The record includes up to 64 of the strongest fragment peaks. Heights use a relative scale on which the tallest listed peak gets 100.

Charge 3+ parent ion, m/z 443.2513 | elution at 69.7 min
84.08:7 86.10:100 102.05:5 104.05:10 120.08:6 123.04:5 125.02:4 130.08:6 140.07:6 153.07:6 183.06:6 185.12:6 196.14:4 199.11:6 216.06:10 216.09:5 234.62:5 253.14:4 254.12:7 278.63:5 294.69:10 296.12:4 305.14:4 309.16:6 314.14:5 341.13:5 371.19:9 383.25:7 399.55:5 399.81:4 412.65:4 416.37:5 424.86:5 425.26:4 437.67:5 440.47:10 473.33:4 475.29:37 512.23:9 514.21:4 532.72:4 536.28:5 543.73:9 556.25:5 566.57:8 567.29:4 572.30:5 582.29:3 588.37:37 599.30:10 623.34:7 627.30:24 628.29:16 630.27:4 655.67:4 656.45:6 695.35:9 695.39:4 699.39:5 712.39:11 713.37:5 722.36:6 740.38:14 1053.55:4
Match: LPTDEALLSQIK
ID confidence: 90%
Modifications: none
Theoretical neutral mass: 1326.7395 Da
Share of listed intensity explained: 49%
Bond coverage: 4 of 11
Protein: Eukaryotic translation initiation factor 5A (L484_013212, W9S3D3)
Location: 117-128
Neutral mass: 1326.732 Da
Marked peaks: 475.29 y4, 588.37 y5 +L, 294.69 y5^2, 556.25 b5, 627.30 b6 +A, 740.38 b7 +L, 722.36 b7-18, 599.30 a6, 712.39 a7, 199.11 PT internal, 296.12 PTD-18 internal, 314.14 PTD internal, 514.21 PTDEA internal, 84.08 immonium K-17, 86.10 immonium L/I

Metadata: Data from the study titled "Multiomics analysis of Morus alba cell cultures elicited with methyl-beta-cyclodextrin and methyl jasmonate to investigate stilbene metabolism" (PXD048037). Biological source: Morus alba. Digestion protease: trypsin. Fragmentation was carried out by CID, with 6550 iFunnel Q-TOF LC/MS as the instrument.